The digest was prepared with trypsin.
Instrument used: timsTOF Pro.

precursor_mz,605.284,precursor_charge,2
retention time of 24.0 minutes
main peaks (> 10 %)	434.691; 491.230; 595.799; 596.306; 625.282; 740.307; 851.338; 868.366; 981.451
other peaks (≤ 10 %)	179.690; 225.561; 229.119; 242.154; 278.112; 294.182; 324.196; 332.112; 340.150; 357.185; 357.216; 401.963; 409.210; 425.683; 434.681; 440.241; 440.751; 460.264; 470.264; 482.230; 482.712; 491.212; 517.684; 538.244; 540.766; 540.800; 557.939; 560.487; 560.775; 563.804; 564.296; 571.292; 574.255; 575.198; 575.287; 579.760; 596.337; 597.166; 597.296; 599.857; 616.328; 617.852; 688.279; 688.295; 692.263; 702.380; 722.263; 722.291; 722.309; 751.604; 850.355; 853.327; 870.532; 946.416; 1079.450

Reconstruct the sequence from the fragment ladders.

The precursor is at m/z 605.284, its charge is 2+, and its neutral mass is 1208.553 Da.

y series | from C-terminus | start H2O + H+ (19.018):
y2 294.182: +275.164 = tentatively F + K, order unknown
y3 409.210: +115.028 = D
y4 538.244: +129.034 = E
y5 625.282: +87.038 = S
y6 740.307: +115.025 = D
y7 868.366: +128.059 = Q
y8 981.451: +113.085 = L/I
Last y ion to whole peptide (MH+): 228.11 = tentatively D + L/I, or E + V, or M + P, order unknown

For the b series, read from the N-terminus and start from a proton (1.007):
b2 229.119: +228.112 = tentatively D + L/I, or E + V, or M + P, order unknown
b4 470.264: +241.145 = tentatively L/I + Q, order unknown

Combined: (228.112 Da)LQDSED(275.164 Da). These steps give only the mass of each gap. Each L may be isoleucine.

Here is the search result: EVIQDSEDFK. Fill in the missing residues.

- EV: calculated 228.111, observed 228.112
- FK: calculated 275.163, observed 275.164
The whole peptide comes to 1208.556 Da, against 1208.553 measured.

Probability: 99%
Peak annotations: {"294.182": "y2", "409.210": "y3", "538.244": "y4", "625.282": "y5", "740.307": "y6", "868.366": "y7", "434.691": "y7++", "981.451": "y8", "491.230": "y8++", "540.766": "y9++", "229.119": "b2", "470.264": "b4", "722.291": "y6-H2O", "850.355": "y7-H2O", "851.338": "y7-NH3", "425.683": "y7-H2O++", "482.230": "y8-H2O++", "482.712": "y8-NH3++", "324.196": "b3-H2O", "332.112": "DSE internal"}